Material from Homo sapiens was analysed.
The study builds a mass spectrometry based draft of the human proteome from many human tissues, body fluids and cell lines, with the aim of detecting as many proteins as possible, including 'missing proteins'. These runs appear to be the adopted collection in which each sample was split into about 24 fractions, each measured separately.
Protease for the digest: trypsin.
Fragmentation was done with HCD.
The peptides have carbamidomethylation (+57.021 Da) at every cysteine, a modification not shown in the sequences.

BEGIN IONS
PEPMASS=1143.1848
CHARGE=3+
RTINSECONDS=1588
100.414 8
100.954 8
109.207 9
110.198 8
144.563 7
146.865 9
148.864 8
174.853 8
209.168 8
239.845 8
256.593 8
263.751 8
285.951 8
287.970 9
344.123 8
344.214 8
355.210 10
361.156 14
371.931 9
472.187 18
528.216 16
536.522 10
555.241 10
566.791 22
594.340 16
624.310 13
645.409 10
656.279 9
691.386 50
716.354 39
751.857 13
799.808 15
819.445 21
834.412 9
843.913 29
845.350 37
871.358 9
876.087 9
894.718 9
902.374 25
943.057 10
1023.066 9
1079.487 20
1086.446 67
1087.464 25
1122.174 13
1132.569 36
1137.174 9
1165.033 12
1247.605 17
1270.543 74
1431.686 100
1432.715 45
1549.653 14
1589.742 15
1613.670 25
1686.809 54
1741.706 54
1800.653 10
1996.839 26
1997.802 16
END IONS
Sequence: (+42.01)-M(+15.99)ERSPGEGPSPSPMDQPSAPSDPTDQPPAAHAK
Probability: 0.90
Mass error: +6.8 ppm
Bond coverage: 15 of 32
From protein: Extended synaptotagmin-1 (ESYT1, Q9BSJ8)
Location: 1-33
Measured neutral mass: 3426.533 Da
Residues whose order the peaks leave open: M1-E7, P9-S10, P11-S12, P13-D15, P20-S21, P23-D25, P28-A30, H31-K33
What each peak is:
m/z 355.210: y3
m/z 594.340: y6
m/z 691.386: y7
m/z 819.445: y8
m/z 1132.569: y11
m/z 566.791: y11^2
m/z 1247.605: y12
m/z 624.310: y12^2
m/z 1431.686: y14
m/z 716.354: y14^2
m/z 751.857: y15^2
m/z 1589.742: y16
m/z 1686.809: y17
m/z 843.913: y17^2
m/z 1079.487: y21^2
m/z 845.350: b7
m/z 902.374: b8
m/z 1086.446: b10
m/z 1270.543: b12
m/z 1613.670: b15
m/z 1741.706: b16
m/z 871.358: b16^2
m/z 1996.839: b19
m/z 1549.653: b15-CH4SO
m/z 1137.174: p-H2O^3
m/z 472.187: int PMDQ
m/z 528.216: int PSPMD
m/z 555.241: int PSAPSD